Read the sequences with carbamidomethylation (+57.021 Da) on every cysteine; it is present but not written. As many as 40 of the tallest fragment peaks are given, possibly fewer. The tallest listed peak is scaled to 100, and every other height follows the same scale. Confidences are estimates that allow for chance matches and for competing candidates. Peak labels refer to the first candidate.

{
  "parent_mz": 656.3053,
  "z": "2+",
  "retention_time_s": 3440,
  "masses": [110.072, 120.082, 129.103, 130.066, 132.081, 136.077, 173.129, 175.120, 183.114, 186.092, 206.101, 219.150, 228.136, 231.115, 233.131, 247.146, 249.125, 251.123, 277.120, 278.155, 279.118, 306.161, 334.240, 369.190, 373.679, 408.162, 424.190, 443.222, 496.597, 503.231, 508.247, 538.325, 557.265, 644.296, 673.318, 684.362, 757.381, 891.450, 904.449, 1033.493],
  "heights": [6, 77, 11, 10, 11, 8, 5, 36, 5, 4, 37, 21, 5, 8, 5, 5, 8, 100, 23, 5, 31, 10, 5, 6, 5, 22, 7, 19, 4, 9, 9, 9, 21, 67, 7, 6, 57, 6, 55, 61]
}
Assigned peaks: 175.120 -> y1 | 306.161 -> y2 | 443.222 -> y3 | 557.265 -> y4 | 644.296 -> y5 | 757.381 -> y6 | 904.449 -> y7 | 1033.493 -> y8 | 279.118 -> b2 | 408.162 -> b3 | 508.247 -> y8-H2O^2 | 251.123 -> a2 | 249.125 -> int(FE-CO) | 277.120 -> int(FE) | 424.190 -> int(FEF) | 110.072 -> immonium H | 120.082 -> immonium F
Call: MFEFLSNHMR
Assignment confidence: 0.99
Theoretical neutral mass: 1310.5900 Da; Cleavages seen: 8 of 9; Protein: Tricarboxylate transport protein, mitochondrial (SLC25A1, P53007); Location: 104-113; Order not fixed by the main ion series: M1-F2

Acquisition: Sample: Homo sapiens. Fragmentation | HCD.